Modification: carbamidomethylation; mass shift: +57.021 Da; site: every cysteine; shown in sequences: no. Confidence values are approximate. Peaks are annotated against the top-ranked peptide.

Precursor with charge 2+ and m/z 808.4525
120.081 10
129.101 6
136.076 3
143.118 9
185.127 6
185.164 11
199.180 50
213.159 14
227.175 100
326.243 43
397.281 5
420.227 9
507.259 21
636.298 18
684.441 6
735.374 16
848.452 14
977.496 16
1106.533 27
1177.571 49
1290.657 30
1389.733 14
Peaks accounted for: 420.227 y3 +CLK | 507.259 y4 +S | 636.298 y5 +E | 735.374 y6 +V | 848.452 y7 +L | 977.496 y8 +E | 1106.533 y9 +E | 1177.571 y10 +A | 1290.657 y11 +L | 1389.733 y12 +V | 227.175 b2 +LL | 326.243 b3 +V | 129.101 y1-H2O | 199.180 a2 | 185.127 LA internal | 185.164 LV-CO internal | 213.159 LV internal | 397.281 LVLA internal
Hits:
- LLVLAEELVESCLK (almost certain)
Precursor error: +0.1 ppm
Intensity explained: 94%
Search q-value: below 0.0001
Source protein: Isoleucine--tRNA ligase (ileS, Q88Q92)
Residues: 267-280
Species: Pseudomonas putida
Observed mass: 1614.890 Da
Residues the ladder does not order: C12-K14

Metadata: Derived from Pseudomonas putida KT2440. The study asks how loss of the tRNA pseudouridine synthases TruA or RluA changes the proteome of Pseudomonas putida, in relation to an elevated mutation frequency. Wild-type, truA deletion and rluA deletion strains were grown in three independent cultures each to mid-log phase and compared by label-free whole-cell proteomics. enzyme=trypsin. Instrument | LTQ Orbitrap XL.